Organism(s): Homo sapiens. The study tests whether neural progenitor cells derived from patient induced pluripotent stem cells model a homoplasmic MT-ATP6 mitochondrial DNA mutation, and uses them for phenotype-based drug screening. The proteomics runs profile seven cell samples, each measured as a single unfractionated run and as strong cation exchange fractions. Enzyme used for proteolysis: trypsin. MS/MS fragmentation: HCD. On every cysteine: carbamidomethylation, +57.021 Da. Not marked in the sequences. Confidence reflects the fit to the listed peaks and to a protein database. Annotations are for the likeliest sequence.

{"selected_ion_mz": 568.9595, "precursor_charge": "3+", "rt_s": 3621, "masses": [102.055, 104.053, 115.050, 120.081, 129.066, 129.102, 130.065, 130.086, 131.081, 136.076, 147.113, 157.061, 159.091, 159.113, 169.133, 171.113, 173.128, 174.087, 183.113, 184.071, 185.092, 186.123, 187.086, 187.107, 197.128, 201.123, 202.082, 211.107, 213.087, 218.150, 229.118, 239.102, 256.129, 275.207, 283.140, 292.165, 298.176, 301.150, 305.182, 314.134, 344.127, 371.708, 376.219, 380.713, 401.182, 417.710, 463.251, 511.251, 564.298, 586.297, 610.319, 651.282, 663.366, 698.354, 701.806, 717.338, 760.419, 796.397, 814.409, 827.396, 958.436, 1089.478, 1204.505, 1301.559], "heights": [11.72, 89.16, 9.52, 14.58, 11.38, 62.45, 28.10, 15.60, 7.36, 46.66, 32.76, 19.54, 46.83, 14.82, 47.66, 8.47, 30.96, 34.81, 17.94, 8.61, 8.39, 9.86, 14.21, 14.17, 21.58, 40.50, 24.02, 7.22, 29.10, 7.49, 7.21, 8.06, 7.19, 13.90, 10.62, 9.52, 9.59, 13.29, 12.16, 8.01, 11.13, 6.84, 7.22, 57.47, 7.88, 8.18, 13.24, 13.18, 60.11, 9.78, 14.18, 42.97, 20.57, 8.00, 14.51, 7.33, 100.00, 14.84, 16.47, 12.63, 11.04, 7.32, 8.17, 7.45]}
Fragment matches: 102.055 = a1; 104.053 = imm. M; 129.102 = y1-H2O; 130.086 = y1-NH3; 147.113 = y1; 159.091 = imm. W; 169.133 = internal-PV-CO; 186.123 = internal-GK; 197.128 = internal-PV; 201.123 = a2; 211.107 = b2-H2O; 218.150 = y2; 229.118 = b2; 256.129 = b5-H2O++; 298.176 = internal-PVT; 301.150 = internal-GKD; 305.182 = y3; 371.708 = y8-H2O++; 376.219 = y4; 380.713 = y8++; 401.182 = internal-DVW; 463.251 = y5; 511.251 = b5-H2O; 564.298 = y6; 610.319 = b6-H2O; 663.366 = y7; 760.419 = y8; 796.397 = b7-H2O; 814.409 = b7
Candidate: EVGKDVWMPVTSASAK
Posterior probability: 99%
Modifications: none | Theoretical neutral mass: 1703.8553 Da | Precursor mass error: +0.8 ppm | Explained intensity: 59% | Bond coverage: 10 of 15 | Protein's organism: Homo sapiens | Stretches of unproven order: E1-V2, G3-W7